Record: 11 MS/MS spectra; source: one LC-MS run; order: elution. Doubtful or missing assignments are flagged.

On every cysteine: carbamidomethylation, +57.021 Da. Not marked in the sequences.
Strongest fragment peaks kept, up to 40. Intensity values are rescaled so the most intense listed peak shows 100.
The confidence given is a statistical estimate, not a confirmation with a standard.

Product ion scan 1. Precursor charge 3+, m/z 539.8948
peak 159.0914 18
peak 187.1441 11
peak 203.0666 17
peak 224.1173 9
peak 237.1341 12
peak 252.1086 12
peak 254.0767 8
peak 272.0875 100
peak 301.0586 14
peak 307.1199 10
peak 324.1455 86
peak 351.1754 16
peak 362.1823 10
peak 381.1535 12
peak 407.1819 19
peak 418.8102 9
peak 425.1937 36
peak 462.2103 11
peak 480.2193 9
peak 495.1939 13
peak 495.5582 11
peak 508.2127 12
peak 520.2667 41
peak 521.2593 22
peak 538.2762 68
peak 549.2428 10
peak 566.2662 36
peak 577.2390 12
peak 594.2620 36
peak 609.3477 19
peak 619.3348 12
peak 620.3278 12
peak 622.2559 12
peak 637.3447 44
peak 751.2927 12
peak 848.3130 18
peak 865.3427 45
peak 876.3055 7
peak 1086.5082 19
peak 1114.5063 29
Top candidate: WHTLVNENHVSS[Phospho]D
Chance of being right: 0.60
Close rivals: WHTLVNENHVS[Phospho]SD (0.40)
Same sequence; the site is what is uncertain.
Marked peaks under the best match:
peak 159.0914 18 Imm-W
peak 187.1441 11 ?
peak 203.0666 17 y(2)-H3PO4
peak 224.1173 9 ?
peak 237.1341 12 internal HV
peak 252.1086 12 internal NH
peak 254.0767 8 ?
peak 272.0875 100 ?
peak 301.0586 14 ?
peak 307.1199 10 ?
peak 324.1455 86 b(2)
peak 351.1754 16 internal NHV
peak 362.1823 10 ?
peak 381.1535 12 internal ENH
peak 407.1819 19 b(3)-H2O
peak 418.8102 9 ?
peak 425.1937 36 b(3)
peak 462.2103 11 ?
peak 480.2193 9 internal ENHV
peak 495.1939 13 internal NENH
peak 495.5582 11 ?
peak 508.2127 12 ?
peak 520.2667 41 b(4)-H2O
peak 521.2593 22 ?
peak 538.2762 68 b(4)
peak 549.2428 10 ?
peak 566.2662 36 b(9)++
peak 577.2390 12 ?
peak 594.2620 36 ?
peak 609.3477 19 a(5)
peak 619.3348 12 b(5)-H2O
peak 620.3278 12 ?
peak 622.2559 12 ?
peak 637.3447 44 b(5)
peak 751.2927 12 ?
peak 848.3130 18 ?
peak 865.3427 45 ?
peak 876.3055 7 ?
peak 1086.5082 19 ?
peak 1114.5063 29 b(9)-NH3

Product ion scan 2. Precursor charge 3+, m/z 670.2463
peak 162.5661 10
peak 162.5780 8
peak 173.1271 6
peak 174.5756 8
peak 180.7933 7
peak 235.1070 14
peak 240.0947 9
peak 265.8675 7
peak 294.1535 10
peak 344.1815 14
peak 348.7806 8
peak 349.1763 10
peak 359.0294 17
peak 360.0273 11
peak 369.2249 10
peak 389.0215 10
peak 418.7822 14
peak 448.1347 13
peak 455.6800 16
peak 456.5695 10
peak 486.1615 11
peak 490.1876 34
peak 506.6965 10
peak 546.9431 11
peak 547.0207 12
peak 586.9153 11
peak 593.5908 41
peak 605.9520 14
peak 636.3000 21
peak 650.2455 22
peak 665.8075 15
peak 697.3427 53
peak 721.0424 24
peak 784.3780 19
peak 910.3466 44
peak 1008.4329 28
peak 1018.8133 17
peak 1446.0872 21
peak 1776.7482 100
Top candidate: VGHSVSS[Phospho]PTS[Phospho]PCEDMMK
Chance of being right: 0.55
Close rivals: VGHSVS[Phospho]SPTS[Phospho]PCEDMMK (0.15); VGHS[Phospho]VSSPTS[Phospho]PCEDMMK (0.15)
Same sequence; the site is what is uncertain.
Marked peaks under the best match:
peak 162.5661 10 ?
peak 162.5780 8 ?
peak 173.1271 6 ?
peak 174.5756 8 ?
peak 180.7933 7 ?
peak 235.1070 14 ?
peak 240.0947 9 ?
peak 265.8675 7 ?
peak 294.1535 10 b(3)
peak 344.1815 14 ?
peak 348.7806 8 ?
peak 349.1763 10 ?
peak 359.0294 17 ?
peak 360.0273 11 ?
peak 369.2249 10 ?
peak 389.0215 10 ?
peak 418.7822 14 ?
peak 448.1347 13 ?
peak 455.6800 16 y(7)++
peak 456.5695 10 ?
peak 486.1615 11 ?
peak 490.1876 34 y(8)-H3PO4++
peak 506.6965 10 ?
peak 546.9431 11 ?
peak 547.0207 12 ?
peak 586.9153 11 ?
peak 593.5908 41 ?
peak 605.9520 14 ?
peak 636.3000 21 b(7)-H3PO4
peak 650.2455 22 ?
peak 665.8075 15 ?
peak 697.3427 53 ?
peak 721.0424 24 ?
peak 784.3780 19 ?
peak 910.3466 44 y(7)
peak 1008.4329 28 ?
peak 1018.8133 17 ?
peak 1446.0872 21 ?
peak 1776.7482 100 ?

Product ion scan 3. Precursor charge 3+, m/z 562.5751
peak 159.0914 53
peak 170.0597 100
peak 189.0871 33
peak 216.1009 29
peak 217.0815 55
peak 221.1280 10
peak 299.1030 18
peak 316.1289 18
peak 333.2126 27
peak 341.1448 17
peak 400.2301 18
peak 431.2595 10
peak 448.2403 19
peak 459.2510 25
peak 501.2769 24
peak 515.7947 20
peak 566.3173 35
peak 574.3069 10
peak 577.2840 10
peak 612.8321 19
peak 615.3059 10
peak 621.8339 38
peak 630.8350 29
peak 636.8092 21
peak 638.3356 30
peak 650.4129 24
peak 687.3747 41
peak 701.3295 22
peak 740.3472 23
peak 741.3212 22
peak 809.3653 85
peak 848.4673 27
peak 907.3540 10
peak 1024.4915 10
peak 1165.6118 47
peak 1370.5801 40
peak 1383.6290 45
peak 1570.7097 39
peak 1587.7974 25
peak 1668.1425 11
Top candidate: WETFSKS[Phospho]YEDSVK
Chance of being right: 0.98
Modifications: phosphorylation on S7
Calculated mass: 1684.7022 Da
Marked peaks:
peak 159.0914 53 Imm-W
peak 170.0597 100 ?
peak 189.0871 33 ?
peak 216.1009 29 ?
peak 217.0815 55 ?
peak 221.1280 10 ?
peak 299.1030 18 ?
peak 316.1289 18 b(2)
peak 333.2126 27 y(3)
peak 341.1448 17 ?
peak 400.2301 18 ?
peak 431.2595 10 ?
peak 448.2403 19 y(4)
peak 459.2510 25 ?
peak 501.2769 24 ?
peak 515.7947 20 ?
peak 566.3173 35 ?
peak 574.3069 10 ?
peak 577.2840 10 y(5)
peak 612.8321 19 ?
peak 615.3059 10 ?
peak 621.8339 38 ?
peak 630.8350 29 ?
peak 636.8092 21 y(11)-H3PO4++
peak 638.3356 30 ?
peak 650.4129 24 ?
peak 687.3747 41 ?
peak 701.3295 22 y(12)-H3PO4++
peak 740.3472 23 y(6)
peak 741.3212 22 y(12)-H2O++
peak 809.3653 85 y(7)-H3PO4
peak 848.4673 27 ?
peak 907.3540 10 y(7)
peak 1024.4915 10 y(9)-H3PO4
peak 1165.6118 47 ?
peak 1370.5801 40 y(11)
peak 1383.6290 45 ?
peak 1570.7097 39 ?
peak 1587.7974 25 ?
peak 1668.1425 11 ?

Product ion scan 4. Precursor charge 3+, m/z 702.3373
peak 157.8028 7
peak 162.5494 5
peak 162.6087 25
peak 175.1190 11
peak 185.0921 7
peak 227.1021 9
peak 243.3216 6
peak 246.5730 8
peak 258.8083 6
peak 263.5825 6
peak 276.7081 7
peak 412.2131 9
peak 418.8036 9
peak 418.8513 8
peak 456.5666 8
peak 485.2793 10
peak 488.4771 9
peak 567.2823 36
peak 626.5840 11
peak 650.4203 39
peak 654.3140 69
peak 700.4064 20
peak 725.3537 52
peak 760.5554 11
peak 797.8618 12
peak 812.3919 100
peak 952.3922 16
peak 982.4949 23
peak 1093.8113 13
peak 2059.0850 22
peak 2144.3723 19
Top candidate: SSGPKS[Phospho]PLSTTGLSASGSTFR
Chance of being right: 0.50
Close rivals: S[Phospho]SGPKSPLSTTGLSASGSTFR (0.15); SS[Phospho]GPKSPLSTTGLSASGSTFR (0.10); SSGPKSPLS[Phospho]TTGLSASGSTFR (0.10)
Same sequence; the site is what is uncertain.
Marked peaks under the best match:
peak 157.8028 7 ?
peak 162.5494 5 ?
peak 162.6087 25 ?
peak 175.1190 11 y(1)
peak 185.0921 7 ?
peak 227.1021 9 ?
peak 243.3216 6 ?
peak 246.5730 8 ?
peak 258.8083 6 ?
peak 263.5825 6 ?
peak 276.7081 7 ?
peak 412.2131 9 b(9)-H3PO4++
peak 418.8036 9 ?
peak 418.8513 8 ?
peak 456.5666 8 ?
peak 485.2793 10 ?
peak 488.4771 9 ?
peak 567.2823 36 y(5)
peak 626.5840 11 ?
peak 650.4203 39 ?
peak 654.3140 69 y(6)
peak 700.4064 20 ?
peak 725.3537 52 y(7)
peak 760.5554 11 ?
peak 797.8618 12 ?
peak 812.3919 100 y(8)
peak 952.3922 16 ?
peak 982.4949 23 y(10)
peak 1093.8113 13 ?
peak 2059.0850 22 ?
peak 2144.3723 19 ?

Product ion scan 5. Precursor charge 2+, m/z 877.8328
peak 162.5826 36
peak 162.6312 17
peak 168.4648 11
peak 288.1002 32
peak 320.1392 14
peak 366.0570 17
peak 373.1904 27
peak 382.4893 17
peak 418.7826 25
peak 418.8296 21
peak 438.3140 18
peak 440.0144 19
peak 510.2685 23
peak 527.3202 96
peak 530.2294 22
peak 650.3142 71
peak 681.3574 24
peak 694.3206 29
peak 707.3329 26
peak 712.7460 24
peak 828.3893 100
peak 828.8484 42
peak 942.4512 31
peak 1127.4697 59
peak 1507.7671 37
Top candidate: S[Phospho]MSIESGSSDS[Phospho]PPSVK
Chance of being right: 0.45
Close rivals: SMS[Phospho]IESGSSDS[Phospho]PPSVK (0.35)
Same sequence; the site is what is uncertain.
Marked peaks under the best match:
peak 162.5826 36 ?
peak 162.6312 17 ?
peak 168.4648 11 ?
peak 288.1002 32 b(3)-H3PO4
peak 320.1392 14 ?
peak 366.0570 17 ?
peak 373.1904 27 ?
peak 382.4893 17 ?
peak 418.7826 25 ?
peak 418.8296 21 ?
peak 438.3140 18 ?
peak 440.0144 19 ?
peak 510.2685 23 ?
peak 527.3202 96 y(5)
peak 530.2294 22 b(5)-H3PO4
peak 650.3142 71 ?
peak 681.3574 24 ?
peak 694.3206 29 y(6)
peak 707.3329 26 ?
peak 712.7460 24 ?
peak 828.3893 100 ?
peak 828.8484 42 precursor-H3PO4++
peak 942.4512 31 y(10)-H3PO4
peak 1127.4697 59 y(11)
peak 1507.7671 37 ?

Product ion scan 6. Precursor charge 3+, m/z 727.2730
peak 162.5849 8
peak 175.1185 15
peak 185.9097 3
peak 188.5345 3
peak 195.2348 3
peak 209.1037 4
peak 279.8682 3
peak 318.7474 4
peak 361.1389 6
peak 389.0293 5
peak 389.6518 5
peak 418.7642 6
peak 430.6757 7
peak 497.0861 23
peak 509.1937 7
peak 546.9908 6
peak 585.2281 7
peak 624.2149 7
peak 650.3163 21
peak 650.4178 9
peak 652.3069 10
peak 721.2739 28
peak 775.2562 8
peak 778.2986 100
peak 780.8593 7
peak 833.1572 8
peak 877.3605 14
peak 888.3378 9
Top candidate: HCS[Phospho]QLS[Phospho]LESTVGPCCER
Chance of being right: 0.95
Modifications: phosphorylation on S3 and phosphorylation on S6
Calculated mass: 2178.7935 Da
Marked peaks:
peak 162.5849 8 ?
peak 175.1185 15 y(1)
peak 185.9097 3 ?
peak 188.5345 3 ?
peak 195.2348 3 ?
peak 209.1037 4 ?
peak 279.8682 3 ?
peak 318.7474 4 ?
peak 361.1389 6 y(5)++
peak 389.0293 5 ?
peak 389.6518 5 y(6)++
peak 418.7642 6 ?
peak 430.6757 7 y(7)-NH3++
peak 497.0861 23 ?
peak 509.1937 7 b(8)-H3PO4++
peak 546.9908 6 ?
peak 585.2281 7 ?
peak 624.2149 7 y(4)
peak 650.3163 21 ?
peak 650.4178 9 ?
peak 652.3069 10 ?
peak 721.2739 28 y(5)
peak 775.2562 8 b(6)-H3PO4
peak 778.2986 100 y(6)
peak 780.8593 7 ?
peak 833.1572 8 ?
peak 877.3605 14 y(7)
peak 888.3378 9 b(7)-H3PO4

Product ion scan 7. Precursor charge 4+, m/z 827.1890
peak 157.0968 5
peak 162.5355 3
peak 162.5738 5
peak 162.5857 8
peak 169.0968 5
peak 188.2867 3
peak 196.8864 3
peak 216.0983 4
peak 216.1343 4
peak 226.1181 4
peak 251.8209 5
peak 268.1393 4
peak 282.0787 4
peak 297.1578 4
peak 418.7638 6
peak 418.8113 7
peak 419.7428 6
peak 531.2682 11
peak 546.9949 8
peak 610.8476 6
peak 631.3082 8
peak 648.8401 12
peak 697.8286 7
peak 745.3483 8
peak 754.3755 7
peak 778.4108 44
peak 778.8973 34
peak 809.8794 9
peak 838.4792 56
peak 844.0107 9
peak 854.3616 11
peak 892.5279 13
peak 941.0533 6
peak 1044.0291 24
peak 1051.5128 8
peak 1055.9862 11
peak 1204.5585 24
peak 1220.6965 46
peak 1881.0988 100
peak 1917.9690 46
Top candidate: [Gln->pyro-Glu]-QRPPS[Phospho]PQPSATSKPPPIQKPALTPTGPPTLR
Chance of being right: 0.90
Modifications: cyclisation to pyroglutamate on the N-terminus and phosphorylation on S5
Calculated mass: 3304.7333 Da
Marked peaks:
peak 157.0968 5 ?
peak 162.5355 3 ?
peak 162.5738 5 ?
peak 162.5857 8 ?
peak 169.0968 5 internal PA
peak 188.2867 3 ?
peak 196.8864 3 ?
peak 216.0983 4 ?
peak 216.1343 4 internal SK
peak 226.1181 4 internal PQ
peak 251.8209 5 ?
peak 268.1393 4 b(2)
peak 282.0787 4 ?
peak 297.1578 4 ?
peak 418.7638 6 ?
peak 418.8113 7 ?
peak 419.7428 6 y(8)++
peak 531.2682 11 b(5)-H3PO4
peak 546.9949 8 ?
peak 610.8476 6 y(12)++
peak 631.3082 8 ?
peak 648.8401 12 ?
peak 697.8286 7 ?
peak 745.3483 8 ?
peak 754.3755 7 ?
peak 778.4108 44 ?
peak 778.8973 34 ?
peak 809.8794 9 ?
peak 838.4792 56 y(8)
peak 844.0107 9 y(16)++
peak 854.3616 11 b(7)
peak 892.5279 13 y(17)++
peak 941.0533 6 y(18)++
peak 1044.0291 24 ?
peak 1051.5128 8 ?
peak 1055.9862 11 ?
peak 1204.5585 24 ?
peak 1220.6965 46 y(12)
peak 1881.0988 100 y(18)
peak 1917.9690 46 ?

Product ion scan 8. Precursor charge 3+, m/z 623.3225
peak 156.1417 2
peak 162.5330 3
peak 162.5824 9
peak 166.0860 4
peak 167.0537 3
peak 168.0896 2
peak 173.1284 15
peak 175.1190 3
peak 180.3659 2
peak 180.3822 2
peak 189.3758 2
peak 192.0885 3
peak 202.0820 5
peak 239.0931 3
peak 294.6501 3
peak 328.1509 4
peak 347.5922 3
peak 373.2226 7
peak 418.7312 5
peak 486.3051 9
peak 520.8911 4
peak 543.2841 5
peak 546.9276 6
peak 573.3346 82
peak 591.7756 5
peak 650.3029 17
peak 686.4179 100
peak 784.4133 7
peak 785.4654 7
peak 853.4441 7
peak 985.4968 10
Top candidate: SISKDS[Phospho]LASNVISITPR
Chance of being right: 0.30
Close rivals: S[Phospho]ISKDSLASNVISITPR (0.30); SIS[Phospho]KDSLASNVISITPR (0.20); SISKDSLAS[Phospho]NVISITPR (0.10)
Same sequence; the site is what is uncertain.
Marked peaks under the best match:
peak 156.1417 2 ?
peak 162.5330 3 ?
peak 162.5824 9 ?
peak 166.0860 4 ?
peak 167.0537 3 ?
peak 168.0896 2 ?
peak 173.1284 15 a(2)
peak 175.1190 3 y(1)
peak 180.3659 2 ?
peak 180.3822 2 ?
peak 189.3758 2 ?
peak 192.0885 3 ?
peak 202.0820 5 internal SN
peak 239.0931 3 ?
peak 294.6501 3 ?
peak 328.1509 4 ?
peak 347.5922 3 ?
peak 373.2226 7 y(3)
peak 418.7312 5 ?
peak 486.3051 9 y(4)
peak 520.8911 4 ?
peak 543.2841 5 ?
peak 546.9276 6 ?
peak 573.3346 82 y(5)
peak 591.7756 5 b(11)++
peak 650.3029 17 ?
peak 686.4179 100 y(6)
peak 784.4133 7 b(8)-H3PO4
peak 785.4654 7 ?
peak 853.4441 7 ?
peak 985.4968 10 b(10)-H3PO4

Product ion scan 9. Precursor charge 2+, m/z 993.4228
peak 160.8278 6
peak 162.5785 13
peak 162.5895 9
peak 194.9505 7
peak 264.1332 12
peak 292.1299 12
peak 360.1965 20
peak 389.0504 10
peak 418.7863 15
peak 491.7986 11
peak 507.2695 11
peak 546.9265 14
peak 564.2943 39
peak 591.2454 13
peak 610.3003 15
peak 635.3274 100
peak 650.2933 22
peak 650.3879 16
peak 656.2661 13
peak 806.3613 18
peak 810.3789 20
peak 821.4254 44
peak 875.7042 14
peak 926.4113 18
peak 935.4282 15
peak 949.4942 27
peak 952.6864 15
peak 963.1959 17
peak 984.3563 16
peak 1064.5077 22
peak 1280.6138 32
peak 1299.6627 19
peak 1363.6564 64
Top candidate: QYSQTS[Phospho]FDQSVAGFGQR
Chance of being right: 0.95
Modifications: phosphorylation on S6
Calculated mass: 1984.8316 Da
Marked peaks:
peak 160.8278 6 ?
peak 162.5785 13 ?
peak 162.5895 9 ?
peak 194.9505 7 ?
peak 264.1332 12 a(2)
peak 292.1299 12 b(2)
peak 360.1965 20 y(3)
peak 389.0504 10 ?
peak 418.7863 15 ?
peak 491.7986 11 ?
peak 507.2695 11 y(4)
peak 546.9265 14 ?
peak 564.2943 39 y(5)
peak 591.2454 13 b(5)-NH3
peak 610.3003 15 ?
peak 635.3274 100 y(6)
peak 650.2933 22 ?
peak 650.3879 16 ?
peak 656.2661 13 ?
peak 806.3613 18 ?
peak 810.3789 20 ?
peak 821.4254 44 y(8)
peak 875.7042 14 ?
peak 926.4113 18 ?
peak 935.4282 15 ?
peak 949.4942 27 y(9)
peak 952.6864 15 ?
peak 963.1959 17 ?
peak 984.3563 16 ?
peak 1064.5077 22 y(10)
peak 1280.6138 32 y(12)-H3PO4
peak 1299.6627 19 ?
peak 1363.6564 64 ?

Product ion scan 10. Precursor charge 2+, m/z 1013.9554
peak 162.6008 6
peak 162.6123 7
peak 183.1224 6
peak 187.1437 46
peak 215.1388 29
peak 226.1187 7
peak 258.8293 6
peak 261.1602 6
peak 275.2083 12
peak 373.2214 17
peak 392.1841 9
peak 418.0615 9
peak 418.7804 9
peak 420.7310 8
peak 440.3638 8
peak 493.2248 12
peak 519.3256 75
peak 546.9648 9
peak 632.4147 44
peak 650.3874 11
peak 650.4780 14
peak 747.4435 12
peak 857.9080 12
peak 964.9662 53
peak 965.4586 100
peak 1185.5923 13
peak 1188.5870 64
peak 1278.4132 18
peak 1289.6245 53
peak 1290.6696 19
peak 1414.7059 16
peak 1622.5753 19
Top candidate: TLYDFTGS[Phospho]DAEDLPFKK
Chance of being right: 0.99
Modifications: phosphorylation on S8
Calculated mass: 2025.8973 Da
Marked peaks:
peak 162.6008 6 ?
peak 162.6123 7 ?
peak 183.1224 6 ?
peak 187.1437 46 a(2)
peak 215.1388 29 b(2)
peak 226.1187 7 ?
peak 258.8293 6 ?
peak 261.1602 6 ?
peak 275.2083 12 y(2)
peak 373.2214 17 internal PFK
peak 392.1841 9 internal LYD
peak 418.0615 9 ?
peak 418.7804 9 ?
peak 420.7310 8 ?
peak 440.3638 8 ?
peak 493.2248 12 b(4)
peak 519.3256 75 y(4)
peak 546.9648 9 ?
peak 632.4147 44 y(5)
peak 650.3874 11 ?
peak 650.4780 14 ?
peak 747.4435 12 y(6)
peak 857.9080 12 y(15)-H3PO4++
peak 964.9662 53 precursor-H3PO4++
peak 965.4586 100 ?
peak 1185.5923 13 ?
peak 1188.5870 64 y(11)-H3PO4
peak 1278.4132 18 ?
peak 1289.6245 53 y(12)-H3PO4
peak 1290.6696 19 ?
peak 1414.7059 16 ?
peak 1622.5753 19 ?

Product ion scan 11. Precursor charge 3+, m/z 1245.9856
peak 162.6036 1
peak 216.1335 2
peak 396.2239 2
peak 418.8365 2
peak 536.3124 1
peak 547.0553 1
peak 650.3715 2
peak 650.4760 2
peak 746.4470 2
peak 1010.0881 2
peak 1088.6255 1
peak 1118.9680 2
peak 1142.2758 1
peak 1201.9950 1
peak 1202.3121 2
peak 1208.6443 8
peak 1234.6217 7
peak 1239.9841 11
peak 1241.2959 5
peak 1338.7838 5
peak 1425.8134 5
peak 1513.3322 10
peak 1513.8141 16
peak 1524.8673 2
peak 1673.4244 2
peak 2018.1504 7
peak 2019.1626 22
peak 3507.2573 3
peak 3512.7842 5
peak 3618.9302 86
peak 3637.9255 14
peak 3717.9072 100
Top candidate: QS[Phospho]SLSKPLESNYFGVPLANVVSPERPIPLFIEK
Chance of being right: 0.20
Close rivals: QSS[Phospho]LSKPLESNYFGVPLANVVSPERPIPLFIEK (0.20); QSSLS[Phospho]KPLESNYFGVPLANVVSPERPIPLFIEK (0.15)
Same sequence; the site is what is uncertain.
Marked peaks under the best match:
peak 162.6036 1 ?
peak 216.1335 2 ?
peak 396.2239 2 ?
peak 418.8365 2 ?
peak 536.3124 1 y(4)
peak 547.0553 1 ?
peak 650.3715 2 ?
peak 650.4760 2 ?
peak 746.4470 2 y(6)
peak 1010.0881 2 y(18)++
peak 1088.6255 1 ?
peak 1118.9680 2 ?
peak 1142.2758 1 ?
peak 1201.9950 1 ?
peak 1202.3121 2 ?
peak 1208.6443 8 ?
peak 1234.6217 7 ?
peak 1239.9841 11 precursor-H2O+++
peak 1241.2959 5 ?
peak 1338.7838 5 y(11)
peak 1425.8134 5 y(12)
peak 1513.3322 10 y(27)++
peak 1513.8141 16 ?
peak 1524.8673 2 y(13)
peak 1673.4244 2 ?
peak 2018.1504 7 ?
peak 2019.1626 22 y(18)
peak 3507.2573 3 ?
peak 3512.7842 5 ?
peak 3618.9302 86 ?
peak 3637.9255 14 ?
peak 3717.9072 100 ?

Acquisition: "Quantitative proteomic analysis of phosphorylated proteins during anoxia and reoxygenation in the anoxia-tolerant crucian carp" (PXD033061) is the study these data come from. The sample originates from Carassius carassius. The study asks how protein phosphorylation in the brain and liver of the anoxia-tolerant crucian carp changes during anoxia and reoxygenation. Fish were kept 5 days in normoxia, 5 days in anoxia, or 5 days in anoxia followed by 1 day of reoxygenation, and phosphopeptides were quantified label-free. This deposit holds only brain runs. Conditions of this sample: material: brain; extract: phosphopeptides (TiO2 enrichment). Digestion of the proteins employed trypsin. Source instrument: Q Exactive.